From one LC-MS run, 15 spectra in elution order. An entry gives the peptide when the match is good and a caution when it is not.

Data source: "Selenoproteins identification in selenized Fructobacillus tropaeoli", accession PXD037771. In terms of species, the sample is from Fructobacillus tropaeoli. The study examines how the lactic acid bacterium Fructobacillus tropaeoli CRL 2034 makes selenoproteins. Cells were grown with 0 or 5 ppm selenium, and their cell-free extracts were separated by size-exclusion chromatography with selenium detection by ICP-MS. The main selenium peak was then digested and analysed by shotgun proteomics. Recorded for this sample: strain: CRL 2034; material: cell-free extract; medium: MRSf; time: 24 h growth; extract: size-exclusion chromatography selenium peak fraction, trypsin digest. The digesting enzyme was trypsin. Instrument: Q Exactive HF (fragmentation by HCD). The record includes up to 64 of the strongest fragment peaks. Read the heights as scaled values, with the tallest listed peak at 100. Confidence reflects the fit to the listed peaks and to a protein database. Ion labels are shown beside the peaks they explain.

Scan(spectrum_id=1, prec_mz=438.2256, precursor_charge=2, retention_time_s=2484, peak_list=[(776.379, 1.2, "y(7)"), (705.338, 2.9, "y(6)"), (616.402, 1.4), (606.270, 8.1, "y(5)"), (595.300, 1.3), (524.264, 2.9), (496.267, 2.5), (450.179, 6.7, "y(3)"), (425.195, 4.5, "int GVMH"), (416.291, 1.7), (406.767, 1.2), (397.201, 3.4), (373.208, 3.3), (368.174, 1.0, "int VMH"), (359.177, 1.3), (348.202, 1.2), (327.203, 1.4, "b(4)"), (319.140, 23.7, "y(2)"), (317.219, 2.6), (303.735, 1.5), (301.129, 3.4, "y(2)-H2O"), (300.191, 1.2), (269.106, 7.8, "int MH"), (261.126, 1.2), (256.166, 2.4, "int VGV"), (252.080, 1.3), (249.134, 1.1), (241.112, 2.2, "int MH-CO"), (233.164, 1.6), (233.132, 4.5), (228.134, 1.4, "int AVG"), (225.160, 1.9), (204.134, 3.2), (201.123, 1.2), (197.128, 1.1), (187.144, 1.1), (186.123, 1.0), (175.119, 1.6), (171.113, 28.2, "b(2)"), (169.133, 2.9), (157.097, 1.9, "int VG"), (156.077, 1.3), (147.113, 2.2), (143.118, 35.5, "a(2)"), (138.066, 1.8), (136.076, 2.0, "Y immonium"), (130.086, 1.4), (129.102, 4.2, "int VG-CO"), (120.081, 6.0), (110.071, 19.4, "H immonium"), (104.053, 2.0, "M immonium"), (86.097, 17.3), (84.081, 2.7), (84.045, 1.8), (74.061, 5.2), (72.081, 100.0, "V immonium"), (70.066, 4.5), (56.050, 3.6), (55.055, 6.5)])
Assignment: VAVGVMHY
ID confidence: 0.99
Formula: C40H62N10O10S | Calculated mass: 874.4371 Da | Precursor error: -0.5 ppm | Organism: Fructobacillus tropaeoli

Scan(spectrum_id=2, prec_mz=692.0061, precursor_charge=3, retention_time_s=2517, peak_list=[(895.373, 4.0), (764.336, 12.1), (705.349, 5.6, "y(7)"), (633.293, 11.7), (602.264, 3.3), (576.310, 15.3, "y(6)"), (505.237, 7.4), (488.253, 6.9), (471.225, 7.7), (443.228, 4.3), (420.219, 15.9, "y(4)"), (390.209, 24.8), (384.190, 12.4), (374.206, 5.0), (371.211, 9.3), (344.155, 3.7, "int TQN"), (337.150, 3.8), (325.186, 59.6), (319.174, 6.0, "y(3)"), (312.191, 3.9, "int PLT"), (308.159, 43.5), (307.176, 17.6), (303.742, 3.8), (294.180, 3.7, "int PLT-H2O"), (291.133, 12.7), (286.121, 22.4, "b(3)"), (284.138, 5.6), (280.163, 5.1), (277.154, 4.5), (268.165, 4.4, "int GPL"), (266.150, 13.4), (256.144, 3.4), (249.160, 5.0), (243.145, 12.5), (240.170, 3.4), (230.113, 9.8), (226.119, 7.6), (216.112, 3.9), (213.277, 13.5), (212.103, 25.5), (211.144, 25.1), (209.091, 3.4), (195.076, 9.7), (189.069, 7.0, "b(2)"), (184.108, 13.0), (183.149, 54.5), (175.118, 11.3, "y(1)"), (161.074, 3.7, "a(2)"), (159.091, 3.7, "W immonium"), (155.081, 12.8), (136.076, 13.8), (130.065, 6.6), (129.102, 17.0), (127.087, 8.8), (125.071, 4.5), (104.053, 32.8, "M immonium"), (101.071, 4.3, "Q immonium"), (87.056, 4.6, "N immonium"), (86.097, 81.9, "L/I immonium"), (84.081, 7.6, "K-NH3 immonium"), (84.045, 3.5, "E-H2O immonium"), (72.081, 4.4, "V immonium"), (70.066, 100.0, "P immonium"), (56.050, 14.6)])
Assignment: MGPLTQNKPWSEEGVTGSR
ID confidence: 0.70

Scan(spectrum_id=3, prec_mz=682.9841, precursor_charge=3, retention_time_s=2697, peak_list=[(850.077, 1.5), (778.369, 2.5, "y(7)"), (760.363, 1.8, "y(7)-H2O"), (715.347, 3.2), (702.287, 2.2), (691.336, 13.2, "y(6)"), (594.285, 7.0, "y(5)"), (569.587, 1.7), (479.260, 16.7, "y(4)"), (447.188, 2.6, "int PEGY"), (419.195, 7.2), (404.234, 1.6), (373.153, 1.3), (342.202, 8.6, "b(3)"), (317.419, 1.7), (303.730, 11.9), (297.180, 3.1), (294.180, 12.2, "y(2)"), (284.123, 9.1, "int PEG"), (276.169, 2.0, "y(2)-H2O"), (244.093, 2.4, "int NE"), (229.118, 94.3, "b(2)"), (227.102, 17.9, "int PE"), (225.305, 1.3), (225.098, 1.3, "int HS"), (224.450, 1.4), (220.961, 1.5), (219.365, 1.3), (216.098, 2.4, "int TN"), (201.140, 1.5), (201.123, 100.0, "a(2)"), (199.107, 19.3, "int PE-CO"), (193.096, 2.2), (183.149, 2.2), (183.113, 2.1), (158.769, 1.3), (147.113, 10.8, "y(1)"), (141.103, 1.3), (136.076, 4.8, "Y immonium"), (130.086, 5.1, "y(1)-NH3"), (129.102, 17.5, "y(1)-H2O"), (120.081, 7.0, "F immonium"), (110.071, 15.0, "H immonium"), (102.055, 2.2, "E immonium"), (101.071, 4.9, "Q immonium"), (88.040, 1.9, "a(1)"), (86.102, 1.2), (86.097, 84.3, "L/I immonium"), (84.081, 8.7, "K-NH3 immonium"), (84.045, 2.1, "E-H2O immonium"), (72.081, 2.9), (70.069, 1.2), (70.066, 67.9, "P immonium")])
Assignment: DLLPEGYTNEHSPN(deam)GQFK
ID confidence: 0.90
Formula: C90H131N23O32 | Calculated mass: 2045.9330 Da | Precursor error: -1.3 ppm | Organism: Fructobacillus tropaeoli

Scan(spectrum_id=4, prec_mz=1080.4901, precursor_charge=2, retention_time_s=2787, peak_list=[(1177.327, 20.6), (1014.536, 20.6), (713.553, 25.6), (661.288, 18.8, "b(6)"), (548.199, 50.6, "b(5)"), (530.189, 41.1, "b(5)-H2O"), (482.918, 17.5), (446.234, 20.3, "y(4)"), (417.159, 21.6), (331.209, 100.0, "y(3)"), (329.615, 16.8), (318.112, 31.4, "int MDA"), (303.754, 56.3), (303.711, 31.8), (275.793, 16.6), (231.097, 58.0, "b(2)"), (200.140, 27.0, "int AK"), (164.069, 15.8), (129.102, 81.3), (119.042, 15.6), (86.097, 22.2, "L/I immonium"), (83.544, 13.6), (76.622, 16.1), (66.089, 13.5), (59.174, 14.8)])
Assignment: TEMDAIYAKPDFSDEDGVR isolated at M+1
ID confidence: 0.85
Formula: C92H139N23O35S | Calculated mass: 2157.9525 Da | Organism: Fructobacillus tropaeoli

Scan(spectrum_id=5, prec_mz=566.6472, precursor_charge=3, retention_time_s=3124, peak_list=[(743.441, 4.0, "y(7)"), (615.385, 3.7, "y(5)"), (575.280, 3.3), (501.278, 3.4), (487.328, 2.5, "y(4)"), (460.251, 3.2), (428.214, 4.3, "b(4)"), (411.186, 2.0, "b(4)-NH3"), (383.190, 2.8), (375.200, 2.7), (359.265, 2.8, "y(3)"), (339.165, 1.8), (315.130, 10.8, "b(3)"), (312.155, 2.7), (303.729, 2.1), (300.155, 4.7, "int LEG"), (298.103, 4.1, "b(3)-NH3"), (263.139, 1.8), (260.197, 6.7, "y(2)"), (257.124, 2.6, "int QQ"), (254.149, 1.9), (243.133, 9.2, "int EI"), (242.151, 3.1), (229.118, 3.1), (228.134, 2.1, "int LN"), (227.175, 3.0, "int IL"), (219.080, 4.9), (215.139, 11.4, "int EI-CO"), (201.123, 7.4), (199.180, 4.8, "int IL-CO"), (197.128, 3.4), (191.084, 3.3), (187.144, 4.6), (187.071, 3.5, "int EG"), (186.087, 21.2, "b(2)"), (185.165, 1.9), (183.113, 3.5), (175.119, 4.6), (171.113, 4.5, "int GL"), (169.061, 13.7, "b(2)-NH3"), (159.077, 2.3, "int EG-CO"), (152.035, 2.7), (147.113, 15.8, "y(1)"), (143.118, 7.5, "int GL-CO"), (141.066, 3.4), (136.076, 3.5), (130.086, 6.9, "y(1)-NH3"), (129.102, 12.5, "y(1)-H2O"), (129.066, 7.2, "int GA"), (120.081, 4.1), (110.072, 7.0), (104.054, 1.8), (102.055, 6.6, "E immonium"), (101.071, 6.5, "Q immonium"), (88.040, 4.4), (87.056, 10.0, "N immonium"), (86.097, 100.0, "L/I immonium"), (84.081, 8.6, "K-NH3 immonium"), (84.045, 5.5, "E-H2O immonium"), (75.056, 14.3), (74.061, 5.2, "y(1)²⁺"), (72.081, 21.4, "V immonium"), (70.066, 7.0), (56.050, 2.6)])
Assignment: GQEILEGLNGAQQVIK isolated at M+1
ID confidence: 0.98
Formula: C73H125N21O25 | Calculated mass: 1695.9155 Da | Organism: Fructobacillus tropaeoli

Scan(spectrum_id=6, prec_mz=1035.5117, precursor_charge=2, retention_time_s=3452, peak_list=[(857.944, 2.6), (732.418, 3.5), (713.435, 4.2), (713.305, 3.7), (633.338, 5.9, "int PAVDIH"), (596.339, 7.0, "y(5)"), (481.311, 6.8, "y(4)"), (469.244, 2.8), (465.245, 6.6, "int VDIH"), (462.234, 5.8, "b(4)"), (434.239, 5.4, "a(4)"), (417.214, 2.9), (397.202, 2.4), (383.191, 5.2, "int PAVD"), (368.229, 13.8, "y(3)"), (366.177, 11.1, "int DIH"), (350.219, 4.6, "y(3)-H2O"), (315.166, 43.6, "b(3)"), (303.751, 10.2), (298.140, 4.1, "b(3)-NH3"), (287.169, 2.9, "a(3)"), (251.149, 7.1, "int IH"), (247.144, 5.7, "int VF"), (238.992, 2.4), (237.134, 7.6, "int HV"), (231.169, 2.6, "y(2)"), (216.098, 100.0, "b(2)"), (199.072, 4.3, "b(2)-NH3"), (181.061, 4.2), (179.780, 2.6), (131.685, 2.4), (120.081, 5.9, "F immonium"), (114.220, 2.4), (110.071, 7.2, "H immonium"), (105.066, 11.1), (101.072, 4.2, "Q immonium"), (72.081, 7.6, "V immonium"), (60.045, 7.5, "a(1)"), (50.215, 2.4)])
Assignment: SQVFSTAEDNQPAVDIHVL
ID confidence: 0.90
Formula: C90H140N24O32 | Calculated mass: 2069.0065 Da | Precursor error: +1.1 ppm | Organism: Fructobacillus tropaeoli

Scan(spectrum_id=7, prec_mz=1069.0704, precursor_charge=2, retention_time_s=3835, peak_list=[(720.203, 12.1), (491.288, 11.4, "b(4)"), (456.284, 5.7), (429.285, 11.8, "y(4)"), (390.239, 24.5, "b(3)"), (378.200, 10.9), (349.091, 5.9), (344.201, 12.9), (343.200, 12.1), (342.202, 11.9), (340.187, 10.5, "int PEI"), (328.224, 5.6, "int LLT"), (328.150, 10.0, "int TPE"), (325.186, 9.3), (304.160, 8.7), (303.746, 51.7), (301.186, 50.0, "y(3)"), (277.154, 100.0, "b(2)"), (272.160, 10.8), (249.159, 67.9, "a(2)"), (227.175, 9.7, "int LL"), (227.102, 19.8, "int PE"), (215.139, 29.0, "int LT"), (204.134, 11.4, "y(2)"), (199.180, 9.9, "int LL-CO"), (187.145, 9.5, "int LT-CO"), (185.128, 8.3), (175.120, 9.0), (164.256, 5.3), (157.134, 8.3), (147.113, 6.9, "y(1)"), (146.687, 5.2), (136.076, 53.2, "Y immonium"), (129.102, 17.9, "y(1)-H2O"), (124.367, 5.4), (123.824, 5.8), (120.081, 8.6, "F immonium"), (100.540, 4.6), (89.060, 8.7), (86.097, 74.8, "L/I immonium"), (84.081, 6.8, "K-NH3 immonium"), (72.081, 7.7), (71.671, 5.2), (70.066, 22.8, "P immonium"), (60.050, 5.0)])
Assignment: YLLTPEIFEELEQTKPGK isolated at M+2
ID confidence: 0.80

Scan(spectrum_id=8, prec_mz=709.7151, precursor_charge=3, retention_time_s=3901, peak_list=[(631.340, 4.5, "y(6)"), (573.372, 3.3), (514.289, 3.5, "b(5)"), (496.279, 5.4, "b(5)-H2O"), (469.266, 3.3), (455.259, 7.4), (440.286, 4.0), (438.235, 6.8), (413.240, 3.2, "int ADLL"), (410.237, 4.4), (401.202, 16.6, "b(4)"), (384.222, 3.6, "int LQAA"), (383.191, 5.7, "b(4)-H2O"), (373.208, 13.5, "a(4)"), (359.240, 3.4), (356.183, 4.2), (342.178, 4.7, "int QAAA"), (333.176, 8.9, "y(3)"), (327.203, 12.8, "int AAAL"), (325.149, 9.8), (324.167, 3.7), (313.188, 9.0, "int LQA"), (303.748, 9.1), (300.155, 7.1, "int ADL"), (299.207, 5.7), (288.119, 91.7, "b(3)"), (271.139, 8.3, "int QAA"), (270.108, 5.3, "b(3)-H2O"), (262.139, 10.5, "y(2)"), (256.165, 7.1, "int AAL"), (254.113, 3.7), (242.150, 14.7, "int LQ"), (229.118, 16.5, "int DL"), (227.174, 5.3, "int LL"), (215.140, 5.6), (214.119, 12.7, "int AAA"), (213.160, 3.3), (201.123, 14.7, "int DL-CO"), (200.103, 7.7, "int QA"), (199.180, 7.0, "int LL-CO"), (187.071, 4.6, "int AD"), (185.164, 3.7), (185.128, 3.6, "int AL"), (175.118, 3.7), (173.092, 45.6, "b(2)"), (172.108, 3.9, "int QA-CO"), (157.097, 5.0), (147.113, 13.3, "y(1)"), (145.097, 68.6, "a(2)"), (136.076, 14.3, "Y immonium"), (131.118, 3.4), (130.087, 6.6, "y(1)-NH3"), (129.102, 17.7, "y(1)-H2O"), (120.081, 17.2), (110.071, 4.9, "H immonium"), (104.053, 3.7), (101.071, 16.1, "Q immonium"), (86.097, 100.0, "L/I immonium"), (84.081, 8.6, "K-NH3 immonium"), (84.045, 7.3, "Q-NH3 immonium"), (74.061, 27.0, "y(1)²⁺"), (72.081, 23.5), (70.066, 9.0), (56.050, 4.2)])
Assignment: TADLLQAAALIGGHYANLADK isolated at M+1
ID confidence: 0.90
Formula: C94H152N26O30 | Calculated mass: 2125.1168 Da

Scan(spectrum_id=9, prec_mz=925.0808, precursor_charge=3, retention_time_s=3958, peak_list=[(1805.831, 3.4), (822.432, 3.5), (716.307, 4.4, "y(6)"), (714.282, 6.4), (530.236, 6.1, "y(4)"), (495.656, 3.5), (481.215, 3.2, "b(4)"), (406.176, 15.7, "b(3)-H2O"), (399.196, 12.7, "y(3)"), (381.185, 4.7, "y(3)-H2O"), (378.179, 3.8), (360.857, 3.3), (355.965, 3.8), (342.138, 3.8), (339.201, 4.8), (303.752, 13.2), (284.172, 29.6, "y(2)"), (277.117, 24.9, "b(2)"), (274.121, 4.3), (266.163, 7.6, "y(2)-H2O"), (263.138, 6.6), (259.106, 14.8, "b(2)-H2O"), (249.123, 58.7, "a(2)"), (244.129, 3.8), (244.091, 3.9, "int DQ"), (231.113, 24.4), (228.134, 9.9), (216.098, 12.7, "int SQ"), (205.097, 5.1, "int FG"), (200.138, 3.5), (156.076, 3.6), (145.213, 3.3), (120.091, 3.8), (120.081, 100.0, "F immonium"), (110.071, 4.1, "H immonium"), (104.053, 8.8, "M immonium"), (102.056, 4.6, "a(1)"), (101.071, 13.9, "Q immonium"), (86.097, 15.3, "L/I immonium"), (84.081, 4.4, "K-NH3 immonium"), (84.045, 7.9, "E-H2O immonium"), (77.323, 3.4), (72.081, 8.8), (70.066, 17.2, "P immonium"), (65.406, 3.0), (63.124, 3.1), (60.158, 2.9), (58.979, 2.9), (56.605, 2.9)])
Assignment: EFFGSSQLSQFMDQTNPLGEMN(deam)HK
ID confidence: 0.90
Formula: C120H177N31O41S2 | Calculated mass: 2772.2160 Da | Precursor error: +1.7 ppm | Organism: Fructobacillus tropaeoli

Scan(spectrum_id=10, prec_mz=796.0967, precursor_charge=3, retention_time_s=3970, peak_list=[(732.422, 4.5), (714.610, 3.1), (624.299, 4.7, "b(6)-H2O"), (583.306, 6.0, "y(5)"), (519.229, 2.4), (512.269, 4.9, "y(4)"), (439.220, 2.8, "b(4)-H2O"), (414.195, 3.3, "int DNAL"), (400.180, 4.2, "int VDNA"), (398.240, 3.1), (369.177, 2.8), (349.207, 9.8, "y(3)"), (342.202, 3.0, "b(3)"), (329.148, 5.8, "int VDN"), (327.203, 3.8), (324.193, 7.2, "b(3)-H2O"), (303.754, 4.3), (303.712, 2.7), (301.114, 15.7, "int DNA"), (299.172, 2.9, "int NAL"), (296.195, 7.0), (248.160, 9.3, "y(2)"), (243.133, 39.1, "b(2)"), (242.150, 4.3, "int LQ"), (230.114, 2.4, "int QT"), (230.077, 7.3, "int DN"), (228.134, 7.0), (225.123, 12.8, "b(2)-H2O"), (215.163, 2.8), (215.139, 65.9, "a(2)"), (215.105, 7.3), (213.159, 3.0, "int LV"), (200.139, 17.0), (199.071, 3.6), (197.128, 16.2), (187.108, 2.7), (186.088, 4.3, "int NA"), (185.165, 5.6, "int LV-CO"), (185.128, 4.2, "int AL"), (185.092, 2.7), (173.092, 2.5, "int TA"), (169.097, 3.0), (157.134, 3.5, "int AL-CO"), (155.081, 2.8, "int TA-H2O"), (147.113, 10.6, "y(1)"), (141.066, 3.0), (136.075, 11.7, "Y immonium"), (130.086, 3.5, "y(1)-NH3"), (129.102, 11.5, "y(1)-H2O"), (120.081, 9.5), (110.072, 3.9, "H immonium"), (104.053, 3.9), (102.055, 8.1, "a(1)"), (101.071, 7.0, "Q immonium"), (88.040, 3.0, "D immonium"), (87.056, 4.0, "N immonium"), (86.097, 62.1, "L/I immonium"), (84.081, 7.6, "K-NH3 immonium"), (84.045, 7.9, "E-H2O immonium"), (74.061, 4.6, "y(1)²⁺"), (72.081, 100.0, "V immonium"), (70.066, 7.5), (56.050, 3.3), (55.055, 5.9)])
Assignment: ELVDNALQTAGDHLVLLAYTTK isolated at M+1
ID confidence: 0.85
Formula: C106H173N27O35 | Calculated mass: 2384.2587 Da

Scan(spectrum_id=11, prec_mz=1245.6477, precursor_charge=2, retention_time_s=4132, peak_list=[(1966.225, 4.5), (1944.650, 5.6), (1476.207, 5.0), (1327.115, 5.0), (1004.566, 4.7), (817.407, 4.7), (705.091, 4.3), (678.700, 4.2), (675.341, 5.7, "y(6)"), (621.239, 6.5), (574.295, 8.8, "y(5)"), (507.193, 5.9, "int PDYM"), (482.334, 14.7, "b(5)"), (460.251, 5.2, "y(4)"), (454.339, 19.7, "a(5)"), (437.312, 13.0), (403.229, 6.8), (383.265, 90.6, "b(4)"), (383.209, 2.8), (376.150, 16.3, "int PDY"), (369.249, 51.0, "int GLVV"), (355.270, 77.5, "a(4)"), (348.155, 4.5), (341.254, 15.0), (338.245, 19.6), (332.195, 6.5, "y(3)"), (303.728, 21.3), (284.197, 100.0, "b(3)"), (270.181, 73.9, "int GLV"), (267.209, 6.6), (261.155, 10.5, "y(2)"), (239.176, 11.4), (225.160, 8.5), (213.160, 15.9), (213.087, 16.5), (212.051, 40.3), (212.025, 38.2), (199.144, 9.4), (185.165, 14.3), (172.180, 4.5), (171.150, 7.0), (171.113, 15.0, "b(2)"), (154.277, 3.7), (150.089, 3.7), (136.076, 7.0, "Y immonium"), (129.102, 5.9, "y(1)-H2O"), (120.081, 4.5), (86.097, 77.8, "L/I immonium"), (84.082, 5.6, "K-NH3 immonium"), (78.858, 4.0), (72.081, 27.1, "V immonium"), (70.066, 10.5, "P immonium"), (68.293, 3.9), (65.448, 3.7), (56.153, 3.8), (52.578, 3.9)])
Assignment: LGLVVPDYMNVNSIADLTNQANK isolated at M+1
ID confidence: 0.85
Formula: C108H177N29O36S | Calculated mass: 2488.2632 Da

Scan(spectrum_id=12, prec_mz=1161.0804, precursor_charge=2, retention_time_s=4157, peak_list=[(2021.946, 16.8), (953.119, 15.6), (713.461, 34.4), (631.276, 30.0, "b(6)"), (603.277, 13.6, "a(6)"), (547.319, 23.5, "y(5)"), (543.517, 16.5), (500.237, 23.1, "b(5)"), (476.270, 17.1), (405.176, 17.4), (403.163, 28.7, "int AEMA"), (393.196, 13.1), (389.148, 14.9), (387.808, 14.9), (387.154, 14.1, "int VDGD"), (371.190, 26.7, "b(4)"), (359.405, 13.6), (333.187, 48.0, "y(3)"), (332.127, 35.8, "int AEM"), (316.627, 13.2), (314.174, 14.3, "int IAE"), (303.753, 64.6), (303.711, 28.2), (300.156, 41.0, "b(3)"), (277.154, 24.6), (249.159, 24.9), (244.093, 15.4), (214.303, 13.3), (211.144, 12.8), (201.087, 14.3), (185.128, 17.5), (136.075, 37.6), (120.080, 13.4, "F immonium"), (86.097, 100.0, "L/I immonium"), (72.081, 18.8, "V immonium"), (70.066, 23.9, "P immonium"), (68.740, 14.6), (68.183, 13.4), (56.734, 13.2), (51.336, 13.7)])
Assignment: ADIAEMAFPLVDGDQSITISAR isolated at M+1
ID confidence: 0.65

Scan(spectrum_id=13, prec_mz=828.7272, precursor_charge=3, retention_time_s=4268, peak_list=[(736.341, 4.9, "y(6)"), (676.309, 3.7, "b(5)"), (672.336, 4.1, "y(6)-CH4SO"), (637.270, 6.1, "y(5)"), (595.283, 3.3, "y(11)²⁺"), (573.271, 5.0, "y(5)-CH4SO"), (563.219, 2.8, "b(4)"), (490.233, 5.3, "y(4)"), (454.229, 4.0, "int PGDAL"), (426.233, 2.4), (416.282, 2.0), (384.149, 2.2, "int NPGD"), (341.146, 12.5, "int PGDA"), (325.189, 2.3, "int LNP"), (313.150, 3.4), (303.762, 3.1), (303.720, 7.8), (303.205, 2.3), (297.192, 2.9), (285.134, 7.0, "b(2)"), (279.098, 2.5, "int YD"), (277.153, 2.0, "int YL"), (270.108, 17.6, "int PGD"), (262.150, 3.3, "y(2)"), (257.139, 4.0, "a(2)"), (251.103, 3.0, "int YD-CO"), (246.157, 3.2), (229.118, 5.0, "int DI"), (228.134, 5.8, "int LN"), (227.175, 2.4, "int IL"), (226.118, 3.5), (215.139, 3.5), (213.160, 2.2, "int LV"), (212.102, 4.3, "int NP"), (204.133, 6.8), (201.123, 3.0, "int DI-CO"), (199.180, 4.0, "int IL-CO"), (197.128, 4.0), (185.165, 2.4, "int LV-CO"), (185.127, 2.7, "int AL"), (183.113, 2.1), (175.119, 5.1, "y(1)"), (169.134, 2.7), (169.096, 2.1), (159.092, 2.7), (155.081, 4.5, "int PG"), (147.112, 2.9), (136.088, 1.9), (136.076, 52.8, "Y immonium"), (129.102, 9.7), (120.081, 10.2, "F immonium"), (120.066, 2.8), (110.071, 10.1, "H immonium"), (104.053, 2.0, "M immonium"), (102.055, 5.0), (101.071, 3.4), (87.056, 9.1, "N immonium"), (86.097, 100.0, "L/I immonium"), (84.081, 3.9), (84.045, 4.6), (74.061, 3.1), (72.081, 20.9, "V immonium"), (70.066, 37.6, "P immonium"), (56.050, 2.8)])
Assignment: HFYDILDYLNPGDALVM(ox)NNSR isolated at M+1
ID confidence: 0.50

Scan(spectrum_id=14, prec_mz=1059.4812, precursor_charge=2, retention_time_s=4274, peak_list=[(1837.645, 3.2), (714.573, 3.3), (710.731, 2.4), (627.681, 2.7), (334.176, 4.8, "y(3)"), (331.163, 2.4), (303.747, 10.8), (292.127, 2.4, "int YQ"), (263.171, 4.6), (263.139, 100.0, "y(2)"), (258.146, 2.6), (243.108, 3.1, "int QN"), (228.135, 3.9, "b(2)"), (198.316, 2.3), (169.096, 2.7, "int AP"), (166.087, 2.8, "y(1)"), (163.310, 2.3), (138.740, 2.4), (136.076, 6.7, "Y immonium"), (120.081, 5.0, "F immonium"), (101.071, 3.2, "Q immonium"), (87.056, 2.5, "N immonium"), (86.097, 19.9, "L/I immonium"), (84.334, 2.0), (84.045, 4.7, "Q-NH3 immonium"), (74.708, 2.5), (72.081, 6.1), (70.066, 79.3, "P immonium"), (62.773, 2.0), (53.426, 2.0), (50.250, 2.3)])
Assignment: LNNNGFFTDDYQQNLAPF
ID confidence: 0.60

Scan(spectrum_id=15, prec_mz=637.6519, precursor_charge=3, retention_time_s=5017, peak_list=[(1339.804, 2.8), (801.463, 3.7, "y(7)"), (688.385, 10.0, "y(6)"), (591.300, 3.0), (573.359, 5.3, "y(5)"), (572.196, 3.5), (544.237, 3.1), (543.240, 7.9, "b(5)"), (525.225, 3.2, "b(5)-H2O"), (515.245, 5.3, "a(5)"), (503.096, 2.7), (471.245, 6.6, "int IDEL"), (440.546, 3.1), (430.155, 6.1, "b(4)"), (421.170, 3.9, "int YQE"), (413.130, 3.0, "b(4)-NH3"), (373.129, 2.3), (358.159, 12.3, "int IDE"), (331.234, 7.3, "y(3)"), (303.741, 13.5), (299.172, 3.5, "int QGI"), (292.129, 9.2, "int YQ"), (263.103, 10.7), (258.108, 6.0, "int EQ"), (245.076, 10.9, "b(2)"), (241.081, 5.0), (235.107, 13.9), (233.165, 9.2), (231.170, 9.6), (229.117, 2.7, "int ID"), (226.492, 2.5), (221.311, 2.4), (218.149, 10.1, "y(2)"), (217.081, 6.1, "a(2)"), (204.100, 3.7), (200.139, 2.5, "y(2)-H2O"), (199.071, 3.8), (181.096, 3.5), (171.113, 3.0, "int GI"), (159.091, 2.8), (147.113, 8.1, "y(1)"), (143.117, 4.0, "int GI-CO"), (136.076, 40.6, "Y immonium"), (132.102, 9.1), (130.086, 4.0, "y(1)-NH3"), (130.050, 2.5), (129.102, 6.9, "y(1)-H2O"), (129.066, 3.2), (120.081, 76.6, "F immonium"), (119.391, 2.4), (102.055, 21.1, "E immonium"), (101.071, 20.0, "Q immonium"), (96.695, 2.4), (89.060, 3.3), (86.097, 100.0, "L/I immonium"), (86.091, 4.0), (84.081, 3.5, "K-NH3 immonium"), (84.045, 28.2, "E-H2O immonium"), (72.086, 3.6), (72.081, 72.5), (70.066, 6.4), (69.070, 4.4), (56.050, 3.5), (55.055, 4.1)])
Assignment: N(deam)EQGIYQEFIDELLAK
ID confidence: 0.98
Formula: C86H131N19O30 | Calculated mass: 1909.9309 Da | Precursor error: +1.5 ppm | Organism: Fructobacillus tropaeoli